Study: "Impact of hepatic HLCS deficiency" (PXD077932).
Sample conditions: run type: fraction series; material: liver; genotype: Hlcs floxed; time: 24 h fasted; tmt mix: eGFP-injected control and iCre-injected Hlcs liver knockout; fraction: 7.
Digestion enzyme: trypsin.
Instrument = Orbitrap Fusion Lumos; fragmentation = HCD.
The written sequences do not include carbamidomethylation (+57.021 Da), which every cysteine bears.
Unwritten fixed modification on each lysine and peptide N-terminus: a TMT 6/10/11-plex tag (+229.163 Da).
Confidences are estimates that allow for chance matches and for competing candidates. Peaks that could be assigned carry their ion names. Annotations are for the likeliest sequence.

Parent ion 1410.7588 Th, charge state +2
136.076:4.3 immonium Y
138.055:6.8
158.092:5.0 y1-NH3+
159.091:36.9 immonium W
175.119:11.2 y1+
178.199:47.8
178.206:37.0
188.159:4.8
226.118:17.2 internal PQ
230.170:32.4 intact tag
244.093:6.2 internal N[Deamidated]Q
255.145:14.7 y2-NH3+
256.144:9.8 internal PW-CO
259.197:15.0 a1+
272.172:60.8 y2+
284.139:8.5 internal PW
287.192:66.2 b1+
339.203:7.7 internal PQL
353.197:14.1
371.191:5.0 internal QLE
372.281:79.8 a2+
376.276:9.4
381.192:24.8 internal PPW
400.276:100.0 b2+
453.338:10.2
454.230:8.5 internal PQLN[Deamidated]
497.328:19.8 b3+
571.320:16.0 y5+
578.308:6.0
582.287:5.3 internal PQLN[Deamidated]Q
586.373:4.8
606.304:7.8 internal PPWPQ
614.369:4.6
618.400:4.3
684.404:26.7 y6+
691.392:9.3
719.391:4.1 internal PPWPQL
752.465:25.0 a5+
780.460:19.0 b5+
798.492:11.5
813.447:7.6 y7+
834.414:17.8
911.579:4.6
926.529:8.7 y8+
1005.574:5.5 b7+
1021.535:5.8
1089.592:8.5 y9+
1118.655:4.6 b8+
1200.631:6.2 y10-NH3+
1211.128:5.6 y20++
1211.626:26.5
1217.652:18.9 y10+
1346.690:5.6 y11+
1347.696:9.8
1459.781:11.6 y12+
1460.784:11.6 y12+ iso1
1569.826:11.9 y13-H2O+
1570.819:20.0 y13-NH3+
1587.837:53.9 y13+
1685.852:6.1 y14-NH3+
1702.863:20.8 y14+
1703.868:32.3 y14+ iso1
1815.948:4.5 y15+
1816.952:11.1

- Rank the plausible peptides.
  GLPPWPQLN[Deamidated]QLEQYLEIGLEPR
Assignment confidence: 99%

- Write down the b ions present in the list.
  b1, b2, b3, b5, b7 and b8.